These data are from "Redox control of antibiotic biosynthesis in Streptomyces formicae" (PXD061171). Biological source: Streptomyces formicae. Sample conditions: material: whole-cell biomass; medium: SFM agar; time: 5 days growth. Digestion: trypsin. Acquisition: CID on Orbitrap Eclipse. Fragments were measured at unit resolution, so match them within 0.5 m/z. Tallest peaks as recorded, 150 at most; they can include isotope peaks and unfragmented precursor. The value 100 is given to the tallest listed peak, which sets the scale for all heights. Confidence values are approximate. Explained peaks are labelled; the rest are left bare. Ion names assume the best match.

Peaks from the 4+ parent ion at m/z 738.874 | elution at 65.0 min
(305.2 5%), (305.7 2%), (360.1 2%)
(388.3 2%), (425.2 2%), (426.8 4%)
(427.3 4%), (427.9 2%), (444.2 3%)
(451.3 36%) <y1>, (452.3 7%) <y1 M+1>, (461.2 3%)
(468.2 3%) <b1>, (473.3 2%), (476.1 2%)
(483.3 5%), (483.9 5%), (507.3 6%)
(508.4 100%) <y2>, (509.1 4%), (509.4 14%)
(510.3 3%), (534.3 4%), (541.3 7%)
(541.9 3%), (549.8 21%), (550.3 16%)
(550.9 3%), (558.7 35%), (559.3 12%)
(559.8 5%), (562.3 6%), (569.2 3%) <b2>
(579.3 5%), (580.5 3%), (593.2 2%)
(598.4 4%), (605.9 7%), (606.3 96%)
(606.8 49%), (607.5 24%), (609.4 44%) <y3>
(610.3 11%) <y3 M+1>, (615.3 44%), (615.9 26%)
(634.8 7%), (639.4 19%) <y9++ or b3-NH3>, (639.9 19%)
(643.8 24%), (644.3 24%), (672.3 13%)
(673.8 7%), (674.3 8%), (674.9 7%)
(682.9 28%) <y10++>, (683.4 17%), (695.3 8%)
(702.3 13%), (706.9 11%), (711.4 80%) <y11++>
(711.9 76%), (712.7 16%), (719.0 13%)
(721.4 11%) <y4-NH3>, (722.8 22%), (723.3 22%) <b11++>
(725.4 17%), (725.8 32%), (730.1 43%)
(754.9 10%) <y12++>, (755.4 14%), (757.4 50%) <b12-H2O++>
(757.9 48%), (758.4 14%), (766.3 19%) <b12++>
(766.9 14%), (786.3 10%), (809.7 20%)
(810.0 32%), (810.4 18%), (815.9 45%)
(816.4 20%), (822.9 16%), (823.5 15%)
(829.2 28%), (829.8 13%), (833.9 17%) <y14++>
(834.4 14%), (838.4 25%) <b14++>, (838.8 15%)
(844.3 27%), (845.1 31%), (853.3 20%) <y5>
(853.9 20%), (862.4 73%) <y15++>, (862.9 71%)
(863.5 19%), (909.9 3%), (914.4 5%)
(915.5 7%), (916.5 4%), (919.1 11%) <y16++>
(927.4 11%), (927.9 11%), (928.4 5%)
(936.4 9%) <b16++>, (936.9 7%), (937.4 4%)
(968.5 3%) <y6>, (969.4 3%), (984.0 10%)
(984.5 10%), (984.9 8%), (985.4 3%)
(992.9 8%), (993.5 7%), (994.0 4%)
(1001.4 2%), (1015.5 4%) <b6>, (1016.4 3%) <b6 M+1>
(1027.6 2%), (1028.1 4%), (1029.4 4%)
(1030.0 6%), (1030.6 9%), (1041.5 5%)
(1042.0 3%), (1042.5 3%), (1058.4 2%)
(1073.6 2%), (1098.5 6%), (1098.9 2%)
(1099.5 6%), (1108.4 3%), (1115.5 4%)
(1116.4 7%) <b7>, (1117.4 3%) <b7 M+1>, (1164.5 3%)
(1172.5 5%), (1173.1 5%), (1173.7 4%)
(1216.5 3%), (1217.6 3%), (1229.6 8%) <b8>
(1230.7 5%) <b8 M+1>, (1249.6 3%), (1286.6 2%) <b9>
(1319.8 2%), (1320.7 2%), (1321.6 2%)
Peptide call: [TMTpro]-YTSAC[Carbamidomethyl]QTIGGTSGSPVIDDETGK[TMTpro] (0.99)
PTMs: a TMTpro tag on the N-terminus, carbamidomethylation on C5 and a TMTpro tag on K23
Chemical formula: C112[13C]14H204N28[15N]4O46S
Calculated monoisotopic mass: 2951.4679 Da